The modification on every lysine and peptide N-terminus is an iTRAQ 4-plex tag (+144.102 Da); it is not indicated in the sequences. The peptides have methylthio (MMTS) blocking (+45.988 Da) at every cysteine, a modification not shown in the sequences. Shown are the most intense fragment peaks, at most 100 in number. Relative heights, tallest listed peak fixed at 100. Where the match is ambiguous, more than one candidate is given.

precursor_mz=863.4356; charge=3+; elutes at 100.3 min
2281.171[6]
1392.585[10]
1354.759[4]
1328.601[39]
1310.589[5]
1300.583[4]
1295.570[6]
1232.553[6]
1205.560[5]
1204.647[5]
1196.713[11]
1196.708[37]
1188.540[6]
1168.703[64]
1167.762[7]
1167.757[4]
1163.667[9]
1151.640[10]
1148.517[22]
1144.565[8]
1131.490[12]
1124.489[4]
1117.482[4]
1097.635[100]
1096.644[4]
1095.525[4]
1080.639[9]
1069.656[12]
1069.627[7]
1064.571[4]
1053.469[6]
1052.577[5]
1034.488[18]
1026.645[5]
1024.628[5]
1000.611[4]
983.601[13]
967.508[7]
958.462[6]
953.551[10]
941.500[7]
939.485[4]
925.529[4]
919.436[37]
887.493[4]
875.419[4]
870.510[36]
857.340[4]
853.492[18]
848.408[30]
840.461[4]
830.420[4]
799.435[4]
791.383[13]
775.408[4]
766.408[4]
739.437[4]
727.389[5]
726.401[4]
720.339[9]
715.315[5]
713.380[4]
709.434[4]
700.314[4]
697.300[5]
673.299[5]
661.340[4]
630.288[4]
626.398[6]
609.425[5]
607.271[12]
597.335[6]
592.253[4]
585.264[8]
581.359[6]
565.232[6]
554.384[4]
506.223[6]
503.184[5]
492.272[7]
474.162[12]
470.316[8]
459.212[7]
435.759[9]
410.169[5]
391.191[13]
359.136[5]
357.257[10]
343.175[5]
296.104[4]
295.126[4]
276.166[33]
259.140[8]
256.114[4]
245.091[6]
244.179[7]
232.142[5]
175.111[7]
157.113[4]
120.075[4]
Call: VLIREDLNVPM(ox)NDAGAITDDTR [very strong]
Formula: C105[13C]3H182N31[15N]O39S | Calculated mass: 2587.3034 Da | Error: -7.1 ppm | Explained intensity: 51% | Cleavages seen: 17 of 21 | Protein match: Phosphoglycerate kinase (pgk, B5ERJ0) | Position in protein: 16-37 | Protein's organism: Acidithiobacillus ferrooxidans | Precursor neutral mass: 2587.285 Da
Annotation: b1 at 244.179 | y2-NH3 at 259.140 | y2 at 276.166 | b2 at 357.257 | internal PM(ox)N at 359.136 | y3 at 391.191 | b6²⁺ at 435.759 | internal PM(ox)ND at 474.162 | y4 at 506.223 | y5 at 607.271 | b4-NH3 at 609.425 | y6 at 720.339 | y7 at 791.383 | y8 at 848.408 | b6-NH3 at 853.492 | b6 at 870.510 | y9 at 919.436 | b7 at 983.601 | y10 at 1034.488 | b8 at 1097.635 | y11-NH3 at 1131.490 | y11 at 1148.517 | b9 at 1196.713 | y12 at 1295.570 | y13-CH4SO at 1328.601 | y13 at 1392.585

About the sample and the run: The sample derives from Acidithiobacillus ferrooxidans ATCC 53993. Sample conditions: strain: ATCC 53993; material: cells; itraq mix: control (114), adapted to 100 mM CdSO4 (115), 60 min shock in 75 mM CdSO4 (116). Proteolytic enzyme: trypsin. For these measurements the instrument was TripleTOF 5600.